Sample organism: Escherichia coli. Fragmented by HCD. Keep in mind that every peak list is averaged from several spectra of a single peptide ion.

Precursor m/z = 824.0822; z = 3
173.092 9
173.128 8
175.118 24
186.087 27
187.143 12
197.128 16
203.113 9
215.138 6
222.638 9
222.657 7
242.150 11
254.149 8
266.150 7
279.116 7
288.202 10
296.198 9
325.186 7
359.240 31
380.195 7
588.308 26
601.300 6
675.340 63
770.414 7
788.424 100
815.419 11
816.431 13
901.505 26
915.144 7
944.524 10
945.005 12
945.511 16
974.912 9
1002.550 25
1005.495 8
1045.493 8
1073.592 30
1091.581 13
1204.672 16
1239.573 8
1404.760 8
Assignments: [(173.092, "internal AT"), (175.118, "y1"), (186.087, "b2"), (187.143, "internal TI-CO"), (197.128, "internal TI-H2O"), (215.138, "internal TI"), (266.150, "internal PPA"), (288.202, "y2"), (359.240, "y3"), (380.195, "internal NPPA"), (588.308, "y5"), (675.340, "y6"), (770.414, "y7-H2O"), (788.424, "y7"), (901.505, "y8"), (1002.550, "y9"), (1073.592, "y10")]
ID: ANYSNPPAHGASVV[+31.9898]ATILSNDALR
Match confidence: high
PTMs: dioxidation on V14 | Chemical formula: C105H168N32O37 | Intensity explained: 66% | Protein: Aspartate aminotransferase (aspC, P00509) | Stretches of unproven order: A1-N2, Y3-V14, N20-D21